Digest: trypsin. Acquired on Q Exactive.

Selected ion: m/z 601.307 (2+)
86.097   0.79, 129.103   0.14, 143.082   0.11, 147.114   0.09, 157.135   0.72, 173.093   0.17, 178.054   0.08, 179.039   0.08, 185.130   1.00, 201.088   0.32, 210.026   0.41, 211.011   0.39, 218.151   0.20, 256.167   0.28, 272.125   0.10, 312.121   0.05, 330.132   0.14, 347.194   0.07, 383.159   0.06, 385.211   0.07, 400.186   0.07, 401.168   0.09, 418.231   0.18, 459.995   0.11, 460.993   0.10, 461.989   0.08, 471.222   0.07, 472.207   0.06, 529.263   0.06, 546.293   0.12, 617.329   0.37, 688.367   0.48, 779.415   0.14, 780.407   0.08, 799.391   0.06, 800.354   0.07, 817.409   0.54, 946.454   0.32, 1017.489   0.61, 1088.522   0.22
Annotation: L/I immonium = 86.10; y1-H2O = 129.10; internal AA = 143.08; y1 = 147.11; a2 = 157.14; internal AE-CO = 173.09; b2 = 185.13; internal AE = 201.09; y2 = 218.15; b3 = 256.17; internal AAE = 272.13; internal AEE-H2O = 312.12; internal AEE = 330.13; y3 = 347.19; b4 = 385.21; internal EAAQ = 400.19; internal AAEE = 401.17; y4 = 418.23; y5-NH3 = 529.26; y5 = 546.29; y6 = 617.33; y7 = 688.37; y8 = 817.41; y9 = 946.45; y10 = 1017.49; y11 = 1088.52
ID: IAAEEAAQAEAK [50%] or LAAEEAAQAEAK [50%]
These differ only by I and L, which have the same mass.